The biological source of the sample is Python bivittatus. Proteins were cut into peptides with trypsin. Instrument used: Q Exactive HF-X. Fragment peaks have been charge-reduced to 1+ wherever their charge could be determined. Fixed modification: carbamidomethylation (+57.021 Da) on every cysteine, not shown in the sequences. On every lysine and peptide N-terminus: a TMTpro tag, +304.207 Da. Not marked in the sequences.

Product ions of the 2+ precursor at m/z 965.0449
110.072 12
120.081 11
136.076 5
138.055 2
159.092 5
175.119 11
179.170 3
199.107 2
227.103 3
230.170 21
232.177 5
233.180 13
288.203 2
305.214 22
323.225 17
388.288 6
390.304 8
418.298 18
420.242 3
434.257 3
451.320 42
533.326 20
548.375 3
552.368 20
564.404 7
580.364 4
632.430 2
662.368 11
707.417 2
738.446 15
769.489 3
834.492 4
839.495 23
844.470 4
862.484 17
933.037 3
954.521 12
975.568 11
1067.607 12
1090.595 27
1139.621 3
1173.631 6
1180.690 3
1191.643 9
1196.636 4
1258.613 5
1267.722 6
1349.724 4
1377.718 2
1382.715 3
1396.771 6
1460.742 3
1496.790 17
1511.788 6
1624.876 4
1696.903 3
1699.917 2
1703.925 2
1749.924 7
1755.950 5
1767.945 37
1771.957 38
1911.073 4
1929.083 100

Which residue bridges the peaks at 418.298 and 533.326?
The two peaks differ by 115.028; this matches aspartate (D), residue mass 115.027.

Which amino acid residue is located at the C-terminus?
K (lysine).

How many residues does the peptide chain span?
11 residues long.

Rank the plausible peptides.
1) LDESILDTWTK | near certain

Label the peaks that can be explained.
451.320  y1
552.368  y2
738.446  y3
839.495  y4
954.521  y5
1067.607  y6
1180.690  y7
1267.722  y8
1396.771  y9
1511.788  y10
418.298  b1
533.326  b2
662.368  b3
862.484  b5
975.568  b6
1090.595  b7
1191.643  b8
1377.718  b9
844.470  b5-H2O
1173.631  b8-H2O
390.304  a1
834.492  a5
1349.724  a9
1929.083  parent
159.092  Imm-W
305.214  cleaved tag

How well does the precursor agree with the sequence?
The error is 0.0 ppm relative to the theoretical m/z of 965.0449.